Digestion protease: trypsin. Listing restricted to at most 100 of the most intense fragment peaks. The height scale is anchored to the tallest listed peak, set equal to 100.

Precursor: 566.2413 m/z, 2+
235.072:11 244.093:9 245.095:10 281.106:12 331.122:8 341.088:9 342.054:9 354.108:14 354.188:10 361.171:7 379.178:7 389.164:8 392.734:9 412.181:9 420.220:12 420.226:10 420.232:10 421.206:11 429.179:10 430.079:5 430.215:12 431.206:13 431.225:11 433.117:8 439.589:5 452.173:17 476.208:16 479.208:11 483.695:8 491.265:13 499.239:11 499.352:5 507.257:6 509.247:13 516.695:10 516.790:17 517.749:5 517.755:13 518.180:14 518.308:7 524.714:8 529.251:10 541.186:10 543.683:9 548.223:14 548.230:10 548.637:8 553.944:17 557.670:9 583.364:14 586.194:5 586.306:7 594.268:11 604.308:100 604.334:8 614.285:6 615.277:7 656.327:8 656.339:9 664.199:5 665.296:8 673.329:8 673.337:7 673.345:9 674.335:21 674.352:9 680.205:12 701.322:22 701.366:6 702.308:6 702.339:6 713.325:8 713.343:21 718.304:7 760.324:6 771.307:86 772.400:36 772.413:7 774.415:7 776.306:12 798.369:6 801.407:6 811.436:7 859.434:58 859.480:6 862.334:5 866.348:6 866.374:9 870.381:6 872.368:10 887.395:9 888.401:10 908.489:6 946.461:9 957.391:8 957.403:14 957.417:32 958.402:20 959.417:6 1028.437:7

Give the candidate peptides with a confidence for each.
SSSVS[+79.9663]PSSWK [secure, 99%]

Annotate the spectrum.
| m/z | ion |
|---|---|
| 244.09 | b3-18 |
| 354.11 | int. SVS[+79.9663] |
| 361.17 | b4 |
| 420.23 | y3 |
| 430.22 | y8-98(2+) |
| 479.21 | y8(2+) |
| 507.26 | y4 |
| 586.31 | y5-18 |
| 604.31 | y5 |
| 614.29 | b7-98 |
| 673.33 | y6-98 |
| 771.31 | y6 |
| 772.40 | y7-98 |
| 859.43 | y8-98 |
| 870.38 | y7 |
| 887.40 | b9-98 |
| 888.40 | b9-98+i |
| 946.46 | y9-98 |
| 957.40 | y8 |

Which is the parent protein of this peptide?
Chromosome alignment-maintaining phosphoprotein 1 (CHAMP1, Q96JM3), residues 372 to 381.

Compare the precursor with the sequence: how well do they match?
m/z calculated: 566.2395. Resulting error: +3.1 ppm.